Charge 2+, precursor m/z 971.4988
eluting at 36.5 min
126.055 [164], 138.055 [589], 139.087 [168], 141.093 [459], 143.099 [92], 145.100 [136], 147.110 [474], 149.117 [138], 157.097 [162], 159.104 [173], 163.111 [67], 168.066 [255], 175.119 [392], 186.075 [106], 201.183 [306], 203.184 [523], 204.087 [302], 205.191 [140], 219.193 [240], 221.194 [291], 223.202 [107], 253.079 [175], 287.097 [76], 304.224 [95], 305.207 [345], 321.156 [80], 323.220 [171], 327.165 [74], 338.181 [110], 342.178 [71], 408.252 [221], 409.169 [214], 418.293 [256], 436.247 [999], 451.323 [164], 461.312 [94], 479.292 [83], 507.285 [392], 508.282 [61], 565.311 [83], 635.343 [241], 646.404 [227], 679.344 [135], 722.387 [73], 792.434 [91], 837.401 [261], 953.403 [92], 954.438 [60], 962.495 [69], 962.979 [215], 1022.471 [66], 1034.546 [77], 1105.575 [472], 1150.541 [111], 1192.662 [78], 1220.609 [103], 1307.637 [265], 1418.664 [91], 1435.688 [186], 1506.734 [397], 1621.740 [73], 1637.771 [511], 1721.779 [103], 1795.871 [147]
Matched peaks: [(175.119, "y1"), (338.181, "y2"), (565.311, "y4"), (679.344, "y5"), (792.434, "y6"), (1034.546, "y8"), (1105.575, "y9"), (1220.609, "y10"), (1307.637, "y11"), (1435.688, "y12"), (1506.734, "y13"), (436.247, "b1"), (507.285, "b2"), (635.343, "b3"), (722.387, "b4"), (837.401, "b5"), (1022.471, "b7"), (1150.541, "b8"), (321.156, "y2-NH3"), (1418.664, "y12-NH3"), (408.252, "a1"), (479.292, "a2"), (962.495, "p-H2O 2+"), (962.979, "p-NH3 2+"), (342.178, "internal INN")]
Interpretation: (+304.21)-MAQSDANQINNLYR
Match probability: 99%
Lower-ranked matches: none in contention
Modifications: an iTRAQ 8-plex tag on the N-terminus
Chemical formula: C74[13C]7H132N25[15N]O27S
Theoretical neutral mass: 1940.9681 Da
Error: +7.7 ppm
Matched intensity: 40%
Cleavages seen: 12 of 13
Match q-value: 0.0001
Measured neutral mass: 1940.983 Da

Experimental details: Organism: Penaeus vannamei. Recorded for this sample: material: hepatopancreas; treatment: white spot syndrome virus infection; time: 12 h post infection. Proteolysis: trypsin. The measurements were made on Q Exactive HF.